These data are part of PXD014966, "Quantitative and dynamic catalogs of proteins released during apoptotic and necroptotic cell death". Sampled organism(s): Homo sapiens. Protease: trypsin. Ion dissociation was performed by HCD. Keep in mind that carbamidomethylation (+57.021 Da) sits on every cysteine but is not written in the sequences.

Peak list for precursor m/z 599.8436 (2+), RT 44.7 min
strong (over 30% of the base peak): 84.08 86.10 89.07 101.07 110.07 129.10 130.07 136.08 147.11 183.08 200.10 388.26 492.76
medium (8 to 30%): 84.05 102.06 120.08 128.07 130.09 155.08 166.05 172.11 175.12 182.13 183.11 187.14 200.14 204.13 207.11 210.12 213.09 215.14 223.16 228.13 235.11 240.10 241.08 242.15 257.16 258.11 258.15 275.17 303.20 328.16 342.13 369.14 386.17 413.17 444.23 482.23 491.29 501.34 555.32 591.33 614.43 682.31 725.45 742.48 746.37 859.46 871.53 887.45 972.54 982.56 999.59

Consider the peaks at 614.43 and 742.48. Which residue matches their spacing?
Spacing 128.05 -> glutamine (Q), residue mass 128.06.

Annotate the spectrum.
147.11 is y1 +K | 275.17 is y2 +Q | 388.26 is y3 +L | 501.34 is y4 +L | 614.43 is y5 +L | 742.48 is y6 +Q | 871.53 is y7 +E | 999.59 is y8 +Q | 200.10 is b2 +AQ | 328.16 is b3 +Q | 129.10 is y1-H2O | 130.09 is y1-NH3 | 257.16 is y2-H2O | 258.15 is y2-NH3 | 725.45 is y6-NH3 | 982.56 is y8-NH3 | 491.29 is y8-H2O²⁺ | 555.32 is y9-H2O²⁺ | 183.08 is b2-NH3 | 172.11 is a2 | 591.33 is precursor-NH3²⁺ | 386.17 is internal QQE | 84.05 is imm E-H2O | 84.08 is imm K-NH3 | 86.10 is imm L/I | 101.07 is imm Q | 102.06 is imm E

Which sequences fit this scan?
AQQEQLLLQK, 99%

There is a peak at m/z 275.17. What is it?
At m/z 275.17: y2, corresponding to the last 2 residues (QK), charge 1+.